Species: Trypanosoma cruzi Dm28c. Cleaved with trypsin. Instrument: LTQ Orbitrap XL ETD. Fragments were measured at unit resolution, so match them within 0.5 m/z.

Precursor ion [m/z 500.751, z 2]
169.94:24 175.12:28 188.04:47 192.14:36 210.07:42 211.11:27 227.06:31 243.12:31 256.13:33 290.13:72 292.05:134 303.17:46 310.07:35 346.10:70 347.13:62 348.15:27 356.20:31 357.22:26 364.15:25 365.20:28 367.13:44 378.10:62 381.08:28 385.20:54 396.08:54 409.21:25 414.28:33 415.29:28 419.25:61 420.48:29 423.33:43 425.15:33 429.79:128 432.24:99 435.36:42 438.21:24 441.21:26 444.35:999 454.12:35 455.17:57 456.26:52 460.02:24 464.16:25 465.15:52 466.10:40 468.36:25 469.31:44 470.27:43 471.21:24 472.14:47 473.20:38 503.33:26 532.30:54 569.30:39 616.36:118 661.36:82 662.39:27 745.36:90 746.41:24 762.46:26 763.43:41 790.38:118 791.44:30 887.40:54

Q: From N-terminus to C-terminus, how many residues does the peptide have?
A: The peptide is 8 residues long.

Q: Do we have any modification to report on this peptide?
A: No, there is none to report.

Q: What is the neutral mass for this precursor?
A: First m/z − 1.00728, then × 2: 999.487 Da.

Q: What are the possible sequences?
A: LPEELEDR [0.99]

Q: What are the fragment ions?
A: 444.35 y7++, 790.38 y6, 661.36 y5, 290.13 y2, 419.25 y3, 532.30 y4, 887.40 y7, 469.31 b4, 791.44 y6 13C, 175.12 y1, 662.39 y5 13C

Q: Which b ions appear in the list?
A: b4.

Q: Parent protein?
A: Reiske iron-sulfur protein (TCDM_03402, V5DKE1), residues 122 to 129.